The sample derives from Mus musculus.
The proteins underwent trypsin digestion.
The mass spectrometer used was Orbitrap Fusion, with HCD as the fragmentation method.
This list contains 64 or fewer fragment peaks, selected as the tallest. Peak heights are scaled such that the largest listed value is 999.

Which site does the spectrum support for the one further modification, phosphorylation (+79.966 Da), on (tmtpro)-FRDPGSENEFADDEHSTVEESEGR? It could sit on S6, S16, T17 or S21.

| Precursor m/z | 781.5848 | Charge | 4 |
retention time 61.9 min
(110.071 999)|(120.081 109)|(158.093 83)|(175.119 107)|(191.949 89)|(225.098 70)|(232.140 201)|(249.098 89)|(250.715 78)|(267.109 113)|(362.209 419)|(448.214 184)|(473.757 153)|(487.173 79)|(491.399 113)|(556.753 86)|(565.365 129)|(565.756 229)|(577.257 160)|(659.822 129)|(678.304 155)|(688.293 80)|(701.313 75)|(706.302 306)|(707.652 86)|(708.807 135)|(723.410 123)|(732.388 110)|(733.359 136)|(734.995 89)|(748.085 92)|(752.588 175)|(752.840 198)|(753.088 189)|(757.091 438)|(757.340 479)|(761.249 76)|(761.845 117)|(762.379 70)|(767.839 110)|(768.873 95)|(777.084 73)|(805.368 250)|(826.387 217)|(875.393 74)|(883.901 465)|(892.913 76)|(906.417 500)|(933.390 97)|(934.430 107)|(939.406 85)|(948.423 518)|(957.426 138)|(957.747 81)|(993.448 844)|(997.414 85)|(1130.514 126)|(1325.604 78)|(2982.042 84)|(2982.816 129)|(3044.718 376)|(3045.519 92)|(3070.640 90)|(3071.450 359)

Modification at S6 explains y10++ at 565.756, b9++ at 708.807 and y9+ at 993.448; modification at S16 does not. The evidence from y10++ at 565.756, y8+ at 906.417 and y9+ at 993.448 fits S6 and not T17. S6 fits y6+ at 706.302, y8+ at 906.417 and y9+ at 993.448; the alternative, S21, fails to. S6 is the site: (tmtpro)-FRDPGS(ph)ENEFADDEHSTVEESEGR.

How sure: high
Assignments: 110.071: H immonium | 993.448: y9+ | 948.423: b14-H3PO4++ | 906.417: y8+ | 757.340: parent-H3PO4++++ iso1 | 883.901: b13-H3PO4++ | 757.091: parent-H3PO4++++ | 362.209: b3++ | 706.302: y6+ | 805.368: y7+ | 565.756: y10++ | 826.387: b12-H3PO4++ | 232.140: y2+ | 448.214: y4+ | 577.257: y5+ | 473.757: b6-H3PO4++ | 733.359: b10-H3PO4++ | 708.807: b9++ | 659.822: b9-H3PO4++ | 1130.514: y10+ | 723.410: b3+ | 267.109: internal EH | 120.081: F immonium | 175.119: y1+ | 768.873: b11-H3PO4++ | 249.098: internal EH-H2O | 556.753: y10-H2O++ | 997.414: b14++ | 158.093: y1-NH3+ | 688.293: y6-H2O+ | 777.084: parent-H2O++++ | 225.098: internal HS